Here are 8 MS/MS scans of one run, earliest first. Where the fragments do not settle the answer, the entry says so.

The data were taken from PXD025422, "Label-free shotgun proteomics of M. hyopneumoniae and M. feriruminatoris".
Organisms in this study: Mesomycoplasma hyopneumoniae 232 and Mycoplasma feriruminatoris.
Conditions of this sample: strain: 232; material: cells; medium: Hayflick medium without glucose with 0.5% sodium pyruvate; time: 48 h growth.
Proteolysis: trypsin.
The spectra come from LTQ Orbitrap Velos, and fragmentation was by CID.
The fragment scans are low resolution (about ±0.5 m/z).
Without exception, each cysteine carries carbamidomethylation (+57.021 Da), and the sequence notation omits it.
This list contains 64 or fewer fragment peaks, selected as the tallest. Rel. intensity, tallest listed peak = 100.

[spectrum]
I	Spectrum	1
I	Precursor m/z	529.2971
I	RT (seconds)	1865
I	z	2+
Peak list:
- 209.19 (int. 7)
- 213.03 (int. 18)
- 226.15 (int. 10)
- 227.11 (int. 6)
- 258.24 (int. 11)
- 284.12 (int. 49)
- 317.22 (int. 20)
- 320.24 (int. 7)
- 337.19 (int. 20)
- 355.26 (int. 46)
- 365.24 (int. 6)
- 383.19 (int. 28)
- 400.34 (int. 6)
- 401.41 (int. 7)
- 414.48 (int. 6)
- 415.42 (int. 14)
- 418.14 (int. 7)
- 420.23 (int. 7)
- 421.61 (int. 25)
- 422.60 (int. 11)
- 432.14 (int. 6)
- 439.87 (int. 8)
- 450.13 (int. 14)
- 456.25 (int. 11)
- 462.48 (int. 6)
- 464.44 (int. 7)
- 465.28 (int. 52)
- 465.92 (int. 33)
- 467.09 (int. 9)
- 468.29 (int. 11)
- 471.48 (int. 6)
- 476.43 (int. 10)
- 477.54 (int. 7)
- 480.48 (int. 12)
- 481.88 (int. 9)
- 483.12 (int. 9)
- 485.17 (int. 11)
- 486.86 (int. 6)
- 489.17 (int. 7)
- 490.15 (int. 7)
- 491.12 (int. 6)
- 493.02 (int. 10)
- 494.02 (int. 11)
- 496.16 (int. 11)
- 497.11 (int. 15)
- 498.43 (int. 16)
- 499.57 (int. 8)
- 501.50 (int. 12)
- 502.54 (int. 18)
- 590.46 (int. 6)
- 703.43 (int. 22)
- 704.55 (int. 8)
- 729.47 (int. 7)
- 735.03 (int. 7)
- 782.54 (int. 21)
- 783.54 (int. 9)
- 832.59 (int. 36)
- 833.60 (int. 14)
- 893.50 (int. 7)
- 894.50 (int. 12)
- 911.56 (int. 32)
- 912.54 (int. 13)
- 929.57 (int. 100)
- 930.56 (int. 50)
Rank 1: KPELNSLEK (very strong)
Calculated mass: 1056.5815 Da
Explained peaks: 209.19 [b2-NH3], 226.15 [b2], 258.24 [y2-H2O], 337.19 [b3-H2O], 355.26 [b3], 465.28 [y8 2+], 468.29 [b4], 476.43 [y4], 590.46 [y5], 703.43 [y6], 704.55 [y6 M+1], 782.54 [b7], 783.54 [b7 M+1], 832.59 [y7], 833.60 [y7 M+1], 893.50 [b8-H2O], 894.50 [b8-NH3], 911.56 [b8], 929.57 [y8], 930.56 [y8 M+1]

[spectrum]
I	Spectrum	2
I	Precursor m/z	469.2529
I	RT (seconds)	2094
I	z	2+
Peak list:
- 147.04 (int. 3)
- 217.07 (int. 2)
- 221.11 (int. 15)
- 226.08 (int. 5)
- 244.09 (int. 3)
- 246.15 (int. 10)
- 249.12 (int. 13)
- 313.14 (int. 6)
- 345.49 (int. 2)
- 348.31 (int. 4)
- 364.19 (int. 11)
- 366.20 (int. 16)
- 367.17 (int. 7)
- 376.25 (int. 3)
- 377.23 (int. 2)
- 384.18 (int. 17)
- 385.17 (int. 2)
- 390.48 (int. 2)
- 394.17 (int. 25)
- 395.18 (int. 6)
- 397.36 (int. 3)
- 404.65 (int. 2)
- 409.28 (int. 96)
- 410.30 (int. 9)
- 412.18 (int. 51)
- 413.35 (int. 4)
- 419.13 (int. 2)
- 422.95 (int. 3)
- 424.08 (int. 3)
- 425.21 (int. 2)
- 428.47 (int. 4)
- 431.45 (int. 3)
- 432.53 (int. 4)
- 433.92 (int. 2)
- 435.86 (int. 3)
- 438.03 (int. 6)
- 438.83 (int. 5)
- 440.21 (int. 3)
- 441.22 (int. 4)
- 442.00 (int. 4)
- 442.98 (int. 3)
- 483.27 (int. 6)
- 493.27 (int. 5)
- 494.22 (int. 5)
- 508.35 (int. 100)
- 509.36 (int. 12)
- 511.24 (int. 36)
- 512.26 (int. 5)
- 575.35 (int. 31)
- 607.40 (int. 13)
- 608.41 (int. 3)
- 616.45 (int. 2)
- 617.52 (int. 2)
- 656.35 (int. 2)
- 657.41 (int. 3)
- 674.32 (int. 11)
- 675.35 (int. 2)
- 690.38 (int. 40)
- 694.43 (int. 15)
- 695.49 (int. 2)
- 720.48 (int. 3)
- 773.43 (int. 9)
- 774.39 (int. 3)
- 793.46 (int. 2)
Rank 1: ENSVVYVK (very strong)
Calculated mass: 936.4916 Da
Explained peaks: 147.04 [y1], 226.08 [b2-H2O], 244.09 [b2], 246.15 [y2], 313.14 [b3-H2O], 409.28 [y3], 410.30 [y3 M+1], 412.18 [b4-H2O], 413.35 [b4-H2O M+1], 508.35 [y4], 509.36 [y4 M+1], 511.24 [b5-H2O], 607.40 [y5], 608.41 [y5 M+1], 674.32 [b6-H2O], 694.43 [y6], 695.49 [y6 M+1], 773.43 [b7-H2O]

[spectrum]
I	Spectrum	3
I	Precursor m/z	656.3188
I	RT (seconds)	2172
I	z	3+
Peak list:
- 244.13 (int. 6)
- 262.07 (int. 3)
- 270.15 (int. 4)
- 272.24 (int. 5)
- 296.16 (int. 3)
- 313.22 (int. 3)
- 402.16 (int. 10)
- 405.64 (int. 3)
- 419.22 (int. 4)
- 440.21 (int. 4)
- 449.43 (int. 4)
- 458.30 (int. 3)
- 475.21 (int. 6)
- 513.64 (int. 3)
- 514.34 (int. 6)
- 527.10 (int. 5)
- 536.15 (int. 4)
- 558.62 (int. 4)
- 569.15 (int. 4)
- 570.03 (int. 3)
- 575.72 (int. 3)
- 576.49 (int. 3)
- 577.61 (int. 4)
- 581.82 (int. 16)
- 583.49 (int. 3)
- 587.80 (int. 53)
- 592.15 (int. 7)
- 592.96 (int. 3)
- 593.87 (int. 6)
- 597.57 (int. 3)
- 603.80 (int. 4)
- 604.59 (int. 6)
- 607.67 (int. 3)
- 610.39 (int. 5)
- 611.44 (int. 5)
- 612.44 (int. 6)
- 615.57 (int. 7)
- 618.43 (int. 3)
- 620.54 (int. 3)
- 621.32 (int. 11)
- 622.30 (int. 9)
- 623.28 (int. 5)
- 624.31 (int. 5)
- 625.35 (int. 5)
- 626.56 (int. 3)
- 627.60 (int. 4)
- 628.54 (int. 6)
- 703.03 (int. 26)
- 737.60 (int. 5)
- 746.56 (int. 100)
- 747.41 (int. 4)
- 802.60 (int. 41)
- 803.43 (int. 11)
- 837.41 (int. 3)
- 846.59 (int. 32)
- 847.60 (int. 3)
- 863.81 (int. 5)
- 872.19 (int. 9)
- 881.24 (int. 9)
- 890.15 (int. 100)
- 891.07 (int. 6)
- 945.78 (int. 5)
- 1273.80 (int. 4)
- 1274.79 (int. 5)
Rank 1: STSSLSSYQESPQAPNRK (very strong)
Calculated mass: 1965.9392 Da
Explained peaks: 458.30 [b5-H2O], 514.34 [y4], 587.80 [y16-H2O 3+], 621.32 [y17-H2O 3+], 703.03 [y12 2+], 746.56 [y13 2+], 802.60 [y14 2+], 846.59 [y15 2+], 881.24 [y16-H2O 2+ or y16-NH3 2+], 890.15 [y16 2+]

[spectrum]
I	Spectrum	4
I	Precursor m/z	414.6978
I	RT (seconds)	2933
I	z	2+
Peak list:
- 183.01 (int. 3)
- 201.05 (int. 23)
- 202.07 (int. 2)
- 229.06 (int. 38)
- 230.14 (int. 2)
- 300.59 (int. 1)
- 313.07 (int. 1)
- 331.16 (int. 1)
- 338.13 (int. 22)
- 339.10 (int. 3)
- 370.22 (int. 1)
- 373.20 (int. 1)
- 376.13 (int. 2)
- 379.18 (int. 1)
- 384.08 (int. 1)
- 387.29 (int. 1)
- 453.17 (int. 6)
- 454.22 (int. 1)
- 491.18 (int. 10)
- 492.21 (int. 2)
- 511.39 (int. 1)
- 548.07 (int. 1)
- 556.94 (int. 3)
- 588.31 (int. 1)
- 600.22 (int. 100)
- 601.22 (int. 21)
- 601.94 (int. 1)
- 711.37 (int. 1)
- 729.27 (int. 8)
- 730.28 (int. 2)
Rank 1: not identified

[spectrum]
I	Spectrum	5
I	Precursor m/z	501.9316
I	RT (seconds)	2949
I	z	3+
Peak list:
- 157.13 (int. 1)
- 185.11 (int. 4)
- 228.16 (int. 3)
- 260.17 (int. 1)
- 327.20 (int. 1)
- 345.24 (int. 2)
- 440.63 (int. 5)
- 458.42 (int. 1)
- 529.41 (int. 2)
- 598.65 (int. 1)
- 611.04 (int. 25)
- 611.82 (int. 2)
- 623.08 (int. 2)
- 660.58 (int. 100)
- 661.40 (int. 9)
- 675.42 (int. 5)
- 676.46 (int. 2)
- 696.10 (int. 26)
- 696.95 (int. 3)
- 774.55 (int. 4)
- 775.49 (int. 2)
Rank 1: no confident match

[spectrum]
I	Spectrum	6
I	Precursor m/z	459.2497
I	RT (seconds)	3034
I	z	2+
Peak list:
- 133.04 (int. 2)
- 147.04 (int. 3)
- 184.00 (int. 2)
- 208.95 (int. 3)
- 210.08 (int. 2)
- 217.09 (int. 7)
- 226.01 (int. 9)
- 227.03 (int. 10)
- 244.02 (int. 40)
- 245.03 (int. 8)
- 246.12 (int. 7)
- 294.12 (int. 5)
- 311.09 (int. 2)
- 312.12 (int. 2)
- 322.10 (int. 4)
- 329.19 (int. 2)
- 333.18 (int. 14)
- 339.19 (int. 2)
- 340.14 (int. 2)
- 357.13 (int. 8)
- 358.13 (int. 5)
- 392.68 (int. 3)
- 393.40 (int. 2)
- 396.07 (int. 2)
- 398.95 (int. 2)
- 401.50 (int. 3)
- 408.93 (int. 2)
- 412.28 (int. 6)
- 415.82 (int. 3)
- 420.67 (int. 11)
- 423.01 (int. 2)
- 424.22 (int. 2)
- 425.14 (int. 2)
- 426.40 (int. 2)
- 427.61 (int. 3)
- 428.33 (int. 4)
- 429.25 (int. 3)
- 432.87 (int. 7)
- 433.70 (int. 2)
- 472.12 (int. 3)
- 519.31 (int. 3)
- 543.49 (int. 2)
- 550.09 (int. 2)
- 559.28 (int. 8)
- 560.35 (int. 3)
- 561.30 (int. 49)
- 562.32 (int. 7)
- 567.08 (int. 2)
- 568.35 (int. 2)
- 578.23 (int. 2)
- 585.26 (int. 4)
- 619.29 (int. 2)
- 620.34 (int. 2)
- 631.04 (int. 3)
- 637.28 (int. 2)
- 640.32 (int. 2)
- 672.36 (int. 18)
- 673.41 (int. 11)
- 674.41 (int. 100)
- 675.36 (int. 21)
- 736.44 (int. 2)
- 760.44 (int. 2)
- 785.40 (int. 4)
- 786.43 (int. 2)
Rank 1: DQLDISVK (very strong)
Calculated mass: 916.4866 Da
Explained peaks: 147.04 [y1], 226.01 [b2-H2O], 227.03 [b2-NH3], 244.02 [b2], 246.12 [y2], 333.18 [y3], 357.13 [b3], 428.33 [y4-H2O], 472.12 [b4], 561.30 [y5], 562.32 [y5 M+1], 585.26 [b5], 672.36 [b6], 674.41 [y6], 675.36 [y6 M+1], 785.40 [y7-NH3], 786.43 [y7-NH3 M+1]

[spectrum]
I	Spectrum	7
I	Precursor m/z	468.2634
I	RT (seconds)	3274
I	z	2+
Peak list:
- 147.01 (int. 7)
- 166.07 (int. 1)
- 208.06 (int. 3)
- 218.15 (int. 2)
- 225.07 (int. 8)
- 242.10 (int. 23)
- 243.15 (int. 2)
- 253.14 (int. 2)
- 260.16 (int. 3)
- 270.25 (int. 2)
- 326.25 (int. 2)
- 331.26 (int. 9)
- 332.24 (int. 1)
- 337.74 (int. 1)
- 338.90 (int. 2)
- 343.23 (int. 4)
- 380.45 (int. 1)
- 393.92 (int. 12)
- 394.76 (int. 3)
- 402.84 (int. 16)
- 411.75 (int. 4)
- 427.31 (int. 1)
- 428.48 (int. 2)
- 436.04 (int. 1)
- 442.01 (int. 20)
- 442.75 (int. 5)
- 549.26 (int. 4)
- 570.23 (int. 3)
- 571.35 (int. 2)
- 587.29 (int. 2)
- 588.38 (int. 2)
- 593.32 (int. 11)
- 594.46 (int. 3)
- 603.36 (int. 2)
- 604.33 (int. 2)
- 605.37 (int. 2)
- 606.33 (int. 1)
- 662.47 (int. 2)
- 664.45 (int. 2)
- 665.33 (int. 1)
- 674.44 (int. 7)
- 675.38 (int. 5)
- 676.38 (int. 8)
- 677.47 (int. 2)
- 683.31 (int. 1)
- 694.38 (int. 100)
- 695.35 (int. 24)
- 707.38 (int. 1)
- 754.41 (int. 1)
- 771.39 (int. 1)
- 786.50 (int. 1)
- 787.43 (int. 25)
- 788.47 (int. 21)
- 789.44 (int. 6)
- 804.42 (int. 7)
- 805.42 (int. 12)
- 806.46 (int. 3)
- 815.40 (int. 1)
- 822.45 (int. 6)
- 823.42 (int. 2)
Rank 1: IQTFDIAK (strong)
Calculated mass: 934.5124 Da
Explained peaks: 147.01 [y1], 218.15 [y2], 225.07 [b2-NH3], 242.10 [b2], 331.26 [y3], 343.23 [b3], 402.84 [y7-H2O 2+], 411.75 [y7 2+], 593.32 [y5], 594.46 [y5 M+1], 605.37 [b5], 606.33 [b5 M+1], 676.38 [y6-H2O], 677.47 [y6-H2O M+1], 694.38 [y6], 695.35 [y6 M+1], 789.44 [b7], 804.42 [y7-H2O], 805.42 [y7-NH3], 806.46 [y7-NH3 M+1], 822.45 [y7], 823.42 [y7 M+1]

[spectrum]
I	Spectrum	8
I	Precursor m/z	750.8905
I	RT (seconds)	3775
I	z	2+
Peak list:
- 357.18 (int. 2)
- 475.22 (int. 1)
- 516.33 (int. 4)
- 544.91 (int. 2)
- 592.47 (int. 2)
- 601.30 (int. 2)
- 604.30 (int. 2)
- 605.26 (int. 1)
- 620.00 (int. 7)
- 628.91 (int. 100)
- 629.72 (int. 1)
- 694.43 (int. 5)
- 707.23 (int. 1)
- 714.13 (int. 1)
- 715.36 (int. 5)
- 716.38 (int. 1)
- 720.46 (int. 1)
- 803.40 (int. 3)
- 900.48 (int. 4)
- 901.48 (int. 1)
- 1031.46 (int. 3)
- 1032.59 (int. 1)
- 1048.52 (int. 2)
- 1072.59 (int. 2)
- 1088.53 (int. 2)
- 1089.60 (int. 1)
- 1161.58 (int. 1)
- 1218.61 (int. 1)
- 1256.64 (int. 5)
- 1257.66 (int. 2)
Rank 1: IMPSGDGQSPLASIK (strong)
Calculated mass: 1499.7654 Da
Explained peaks: 601.30 [b6], 620.00 [y13-H2O 2+], 628.91 [y13 2+], 694.43 [y14 2+], 715.36 [y7], 716.38 [y7 M+1], 900.48 [y9], 901.48 [y9 M+1], 1072.59 [y11], 1256.64 [y13], 1257.66 [y13 M+1]